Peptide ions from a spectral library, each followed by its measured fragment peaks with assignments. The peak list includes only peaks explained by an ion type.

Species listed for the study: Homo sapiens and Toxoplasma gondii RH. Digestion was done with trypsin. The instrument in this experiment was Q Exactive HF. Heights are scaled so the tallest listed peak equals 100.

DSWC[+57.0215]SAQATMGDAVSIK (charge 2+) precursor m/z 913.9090
159.092	13	imm(W)
347.230	16	y3
371.137	16	b3-H2O
389.143	5	b3
446.298	6	y4
447.168	3	C[+57.0215]SAQ internal
517.335	19	y5
531.170	4	b4-H2O
689.384	31	y7
820.424	30	y8
921.472	100	y9
992.513	94	y10
1103.547	50	y11-NH3
1120.568	41	y11
1191.607	50	y12
1278.641	89	y13
1438.661	33	y14
Conf.: almost certain

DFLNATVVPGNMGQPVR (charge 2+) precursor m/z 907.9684
235.108	2	a2
263.103	2	b2
371.239	2	y3
376.189	1	b3
490.231	1	b4
561.266	3	b5
585.245	2	PGNMGQ internal
644.304	4	b6-H2O
687.361	1	y6
743.370	4	b7-H2O
801.403	1	y7
858.425	3	y8
938.453	5	y9-NH3
955.480	100	y9
1037.527	3	y10-NH3
1054.549	51	y10
1153.619	28	y11
1254.662	31	y12
1325.703	10	y13
1439.746	9	y14
Conf.: almost certain